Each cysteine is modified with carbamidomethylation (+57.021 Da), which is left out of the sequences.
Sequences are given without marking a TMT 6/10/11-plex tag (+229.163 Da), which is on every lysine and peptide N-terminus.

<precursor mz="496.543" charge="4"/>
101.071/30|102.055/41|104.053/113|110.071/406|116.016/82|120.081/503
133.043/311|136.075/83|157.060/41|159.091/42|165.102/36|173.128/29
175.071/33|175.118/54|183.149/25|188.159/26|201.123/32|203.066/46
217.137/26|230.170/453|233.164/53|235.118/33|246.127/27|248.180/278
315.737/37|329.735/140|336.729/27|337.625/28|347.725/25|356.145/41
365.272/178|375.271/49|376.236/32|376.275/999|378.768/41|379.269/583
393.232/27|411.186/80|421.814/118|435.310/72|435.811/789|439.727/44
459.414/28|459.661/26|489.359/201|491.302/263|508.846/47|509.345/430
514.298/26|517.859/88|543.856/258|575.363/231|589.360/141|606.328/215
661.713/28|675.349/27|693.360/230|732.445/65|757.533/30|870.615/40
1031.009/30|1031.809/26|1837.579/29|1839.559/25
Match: KAVLFCLSDDK
Reliability: very strong
Alternatives: none close
Modified residues: only the fixed ones | Backbone bonds with an ion: 9 of 10 | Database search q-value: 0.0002 | Protein match: Cofilin-2 (Cfl2, P45591) | Residues: 34-44 | Measured neutral mass: 1982.143 Da
Explained peaks: 120.081 Imm-F, 133.043 Imm-C(cam), 173.128 internal LS-28, 175.071 internal SD-28, 201.123 internal LS, 203.066 internal SD, 230.170 intact tag, 329.735 b2(2+), 376.275 y1, 379.269 b3(2+), 435.811 b4(2+), 491.302 y2, 509.345 b5(2+), 589.360 b6(2+), 606.328 y3, 675.349 y4-18, 693.360 y4, 757.533 b3, 870.615 b4

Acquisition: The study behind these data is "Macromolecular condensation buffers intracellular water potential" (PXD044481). Sample from Mus musculus. Peptides were generated by digestion with trypsin. Measured on Q Exactive (HCD).